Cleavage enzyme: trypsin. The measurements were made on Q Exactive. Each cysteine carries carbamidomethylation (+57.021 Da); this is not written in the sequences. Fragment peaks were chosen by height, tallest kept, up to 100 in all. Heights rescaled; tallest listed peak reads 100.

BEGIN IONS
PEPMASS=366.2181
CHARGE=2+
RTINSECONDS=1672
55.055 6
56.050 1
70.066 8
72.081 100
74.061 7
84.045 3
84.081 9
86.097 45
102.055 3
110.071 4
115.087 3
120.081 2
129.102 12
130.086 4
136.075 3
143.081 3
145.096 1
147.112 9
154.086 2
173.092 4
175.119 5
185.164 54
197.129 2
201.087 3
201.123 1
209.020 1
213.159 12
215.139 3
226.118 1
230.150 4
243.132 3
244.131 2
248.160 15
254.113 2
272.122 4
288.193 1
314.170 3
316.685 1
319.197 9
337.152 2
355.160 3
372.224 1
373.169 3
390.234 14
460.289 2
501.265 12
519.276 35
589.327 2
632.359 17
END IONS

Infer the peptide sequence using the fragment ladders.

The precursor m/z of 366.2181 at charge 2+ translates to a neutral mass of 730.422 Da.

y ladder, read from the C-terminal end, beginning with water plus a proton (19.018):
y1 147.112: +128.094 = K
y2 248.160: +101.048 = T
y3 319.197: +71.037 = A
y4 390.234: +71.037 = A
y5 519.276: +129.042 = E
y6 632.359: +113.083 = L/I
Interval from the last y ion to the full peptide (MH+): 99.07 = V

Calculated mass 730.423 Da; matched peptide VLEAATK. The ladders do not distinguish L from I.

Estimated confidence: very high
Peak labels: y1 = 147.112 | y2 = 248.160 | y3 = 319.197 | y4 = 390.234 | y5 = 519.276 | y6 = 632.359 | y6 2+ = 316.685 | b2 = 213.159 | y1-H2O = 129.102 | y1-NH3 = 130.086 | y2-H2O = 230.150 | y4-H2O = 372.224 | y5-H2O = 501.265 | a2 = 185.164 | int. AA-CO = 115.087 | int. AA = 143.081 | int. AT-CO = 145.096 | int. AT = 173.092 | int. EA = 201.087 | int. LE-CO = 215.139 | int. AAT-H2O = 226.118 | int. LE = 243.132 | int. AAT = 244.131 | int. EAA-H2O = 254.113 | int. EAA = 272.122 | int. LEA = 314.170 | int. EAAT = 373.169 | immonium V = 72.081 | immonium T = 74.061 | immonium E-H2O = 84.045 | immonium K-NH3 = 84.081 | immonium L/I = 86.097 | immonium E = 102.055